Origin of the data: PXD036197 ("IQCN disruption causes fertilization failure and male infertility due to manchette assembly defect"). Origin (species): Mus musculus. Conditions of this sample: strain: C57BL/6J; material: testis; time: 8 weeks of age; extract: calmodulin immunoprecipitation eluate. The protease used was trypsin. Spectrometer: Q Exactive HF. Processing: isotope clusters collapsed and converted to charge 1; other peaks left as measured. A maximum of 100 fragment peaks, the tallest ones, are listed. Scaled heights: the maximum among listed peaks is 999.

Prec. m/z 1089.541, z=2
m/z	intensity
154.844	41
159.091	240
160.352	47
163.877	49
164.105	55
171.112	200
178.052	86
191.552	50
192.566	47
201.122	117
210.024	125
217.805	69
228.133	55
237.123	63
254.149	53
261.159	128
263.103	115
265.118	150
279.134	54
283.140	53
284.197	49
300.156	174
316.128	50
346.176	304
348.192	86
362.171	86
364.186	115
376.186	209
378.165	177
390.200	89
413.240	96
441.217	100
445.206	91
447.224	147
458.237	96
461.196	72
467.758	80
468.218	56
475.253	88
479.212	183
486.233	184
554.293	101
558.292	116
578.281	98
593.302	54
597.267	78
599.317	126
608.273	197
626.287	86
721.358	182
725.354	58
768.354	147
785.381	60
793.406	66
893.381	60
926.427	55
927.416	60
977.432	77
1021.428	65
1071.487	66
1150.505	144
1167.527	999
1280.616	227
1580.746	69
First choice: GLEWIGEILPGSGTTNYNEK - 99%
Theoretical neutral mass: 2177.0641 Da
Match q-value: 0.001
Peptide ends: one end was not made by the enzyme
Peaks accounted for: y3 = 390.200, y6 = 768.354, y8 = 926.427, y11 = 1167.527, y12 = 1280.616, b2 = 171.112, b3 = 300.156, b4 = 486.233, b5 = 599.317, b7 = 785.381, y11-NH3 = 1150.505, b4-H2O = 468.218, a4 = 458.237, internal-IGEI = 413.240, W immonium = 159.091